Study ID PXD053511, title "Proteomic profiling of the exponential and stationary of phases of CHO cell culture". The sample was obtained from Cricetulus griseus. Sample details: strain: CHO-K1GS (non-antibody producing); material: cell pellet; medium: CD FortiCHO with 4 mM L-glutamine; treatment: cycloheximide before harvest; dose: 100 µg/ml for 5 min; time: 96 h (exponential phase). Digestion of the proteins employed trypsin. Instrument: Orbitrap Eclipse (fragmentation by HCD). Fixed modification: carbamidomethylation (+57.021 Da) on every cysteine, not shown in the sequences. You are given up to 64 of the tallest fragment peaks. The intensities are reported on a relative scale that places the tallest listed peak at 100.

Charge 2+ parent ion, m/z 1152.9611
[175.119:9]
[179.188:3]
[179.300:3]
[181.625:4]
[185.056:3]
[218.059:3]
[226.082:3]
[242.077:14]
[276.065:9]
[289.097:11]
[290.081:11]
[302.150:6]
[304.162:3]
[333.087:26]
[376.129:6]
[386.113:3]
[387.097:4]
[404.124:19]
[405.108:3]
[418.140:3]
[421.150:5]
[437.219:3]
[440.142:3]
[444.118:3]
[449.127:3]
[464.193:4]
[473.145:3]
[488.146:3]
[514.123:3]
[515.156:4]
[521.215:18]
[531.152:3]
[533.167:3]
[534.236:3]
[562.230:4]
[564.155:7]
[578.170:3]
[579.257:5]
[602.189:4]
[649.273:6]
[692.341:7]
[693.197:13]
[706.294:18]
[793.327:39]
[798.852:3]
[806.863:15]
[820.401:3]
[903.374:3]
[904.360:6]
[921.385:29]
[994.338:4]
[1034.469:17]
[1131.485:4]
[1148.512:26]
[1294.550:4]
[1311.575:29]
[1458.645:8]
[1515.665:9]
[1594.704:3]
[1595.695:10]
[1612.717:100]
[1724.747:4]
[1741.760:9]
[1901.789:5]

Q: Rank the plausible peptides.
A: DCGACEPGFYNLQSGQGCER
Assignment confidence: almost certain
Not ruled out: nothing close

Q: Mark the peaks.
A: 175.12 y(1); 218.06 int CG; 276.07 b(2); 289.10 int CGA; 290.08 int CE; 302.15 int PGF; 304.16 y(2); 333.09 b(3); 376.13 a(4); 386.11 b(4)-H2O; 404.12 b(4); 418.14 int GACE; 449.13 int CGAC; 464.19 y(3); 521.22 y(4); 564.16 b(5); 579.26 int PGFYN; 649.27 y(5); 692.34 int PGFYNL; 693.20 b(6); 706.29 y(6); 793.33 y(7); 806.86 y(14)++; 903.37 y(8)-H2O; 904.36 y(8)-NH3; 921.39 y(8); 994.34 b(9); 1034.47 y(9); 1131.49 y(10)-NH3; 1148.51 y(10); 1294.55 y(11)-NH3; 1311.58 y(11); 1458.65 y(12); 1515.67 y(13); 1594.70 y(14)-H2O; 1595.70 y(14)-NH3; 1612.72 y(14); 1724.75 y(15)-NH3; 1741.76 y(15); 1901.79 y(16)

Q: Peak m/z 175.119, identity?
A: The ion observed at m/z 175.119 is y(1). It represents the last residue (R), charge 1+.

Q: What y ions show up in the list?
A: y1, y2, y3, y4, y5, y6, y7, y8, y9, y10, y11, y12, y13, y14, y15 and y16.